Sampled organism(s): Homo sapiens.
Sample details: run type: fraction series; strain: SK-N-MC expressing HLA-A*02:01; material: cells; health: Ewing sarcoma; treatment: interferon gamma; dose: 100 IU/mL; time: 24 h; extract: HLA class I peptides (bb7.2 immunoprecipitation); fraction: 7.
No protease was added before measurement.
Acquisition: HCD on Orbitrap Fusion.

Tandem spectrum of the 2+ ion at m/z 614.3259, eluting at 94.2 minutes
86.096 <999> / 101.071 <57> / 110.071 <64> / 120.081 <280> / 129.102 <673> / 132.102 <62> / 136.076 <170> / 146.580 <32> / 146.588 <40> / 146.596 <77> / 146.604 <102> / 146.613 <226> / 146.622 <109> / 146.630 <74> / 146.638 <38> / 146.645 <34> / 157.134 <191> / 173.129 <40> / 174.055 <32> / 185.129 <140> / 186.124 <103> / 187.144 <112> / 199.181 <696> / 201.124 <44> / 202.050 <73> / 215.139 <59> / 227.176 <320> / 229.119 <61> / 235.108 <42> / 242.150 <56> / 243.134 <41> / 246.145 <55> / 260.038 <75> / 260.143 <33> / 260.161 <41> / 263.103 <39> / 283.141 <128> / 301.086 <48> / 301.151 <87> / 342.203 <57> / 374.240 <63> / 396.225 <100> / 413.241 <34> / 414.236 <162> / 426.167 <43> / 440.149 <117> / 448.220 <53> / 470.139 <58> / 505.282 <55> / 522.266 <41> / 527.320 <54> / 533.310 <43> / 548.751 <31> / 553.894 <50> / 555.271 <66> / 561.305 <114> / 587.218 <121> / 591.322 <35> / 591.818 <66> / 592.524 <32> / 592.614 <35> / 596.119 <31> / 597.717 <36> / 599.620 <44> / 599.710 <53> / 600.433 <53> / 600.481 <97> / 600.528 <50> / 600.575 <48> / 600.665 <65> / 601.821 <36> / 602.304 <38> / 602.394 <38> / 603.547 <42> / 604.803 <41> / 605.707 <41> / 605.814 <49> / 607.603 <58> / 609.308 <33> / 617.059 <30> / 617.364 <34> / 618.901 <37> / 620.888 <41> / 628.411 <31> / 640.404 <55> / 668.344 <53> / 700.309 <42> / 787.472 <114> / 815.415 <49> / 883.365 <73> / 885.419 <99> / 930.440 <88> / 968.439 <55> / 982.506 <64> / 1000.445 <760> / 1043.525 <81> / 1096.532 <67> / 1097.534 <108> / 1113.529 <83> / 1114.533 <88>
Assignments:
- y1 +I, 132.102
- y2 +N, 246.145
- y3 +K, 374.240
- y4 +M, 505.282
- y5 +Y, 668.344
- y6 +F, 815.415
- y7 +D, 930.440
- y8 +L, 1043.525
- y8++, 522.266
- b2 +AL, 185.129
- b4 +LD, 413.241
- b8, 982.506
- y2-NH3, 229.119
- a2, 157.134
- p-NH3++, 605.814
- internal-LLD, 342.203
- internal-DFY, 426.167
- immonium L/I, 86.096
- immonium F, 120.081
- immonium Y, 136.076
Peptide call: ALLDFYMKNI (prob. 0.99)
PTMs: none
Error: +0.3 ppm
Explained intensity: 27%
Backbone bonds with an ion: 8 of 9
Taxon: Homo sapiens
Measured neutral mass: 1226.637 Da
Order taken from the database: A1-L2